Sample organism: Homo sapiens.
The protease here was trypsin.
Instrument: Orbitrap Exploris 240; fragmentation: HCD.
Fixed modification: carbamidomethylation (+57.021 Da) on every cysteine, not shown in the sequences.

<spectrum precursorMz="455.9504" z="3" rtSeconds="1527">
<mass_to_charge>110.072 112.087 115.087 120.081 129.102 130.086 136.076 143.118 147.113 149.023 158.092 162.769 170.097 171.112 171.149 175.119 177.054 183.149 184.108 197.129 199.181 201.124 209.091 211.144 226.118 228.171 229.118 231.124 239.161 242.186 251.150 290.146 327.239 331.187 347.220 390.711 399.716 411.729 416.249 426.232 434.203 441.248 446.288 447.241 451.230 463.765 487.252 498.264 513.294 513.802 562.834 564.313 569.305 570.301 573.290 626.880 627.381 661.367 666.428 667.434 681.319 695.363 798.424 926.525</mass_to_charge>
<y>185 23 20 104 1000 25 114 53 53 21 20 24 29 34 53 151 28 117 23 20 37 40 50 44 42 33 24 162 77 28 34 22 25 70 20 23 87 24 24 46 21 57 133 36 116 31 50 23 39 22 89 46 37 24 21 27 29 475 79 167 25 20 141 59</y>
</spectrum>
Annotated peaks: 175.119 is y1 | 451.230 is y3 | 226.118 is y3^2+ | 564.313 is y4 | 661.367 is y5 | 331.187 is y5^2+ | 798.424 is y6 | 399.716 is y6^2+ | 926.525 is y7 | 463.765 is y7^2+ | 513.294 is y8^2+ | 562.834 is y9^2+ | 626.880 is y10^2+ | 242.186 is b2 | 158.092 is y1-NH3 | 434.203 is y3-NH3 | 390.711 is y6-H2O^2+ | 327.239 is int KVV | 487.252 is int PIFE | 110.072 is immonium H | 112.087 is immonium R-NH3 | 120.081 is immonium F | 627.381 is y10^2+ isotope
Match: IKVVKHPIFER, probability 0.99
Mods: none
Monoisotopic mass: 1364.8292 Da
Precursor error: +0.1 ppm
Explained intensity: 39%
Bonds covered: 9 of 10
Protein's organism: Homo sapiens
Order not fixed by the main ion series: F9-E10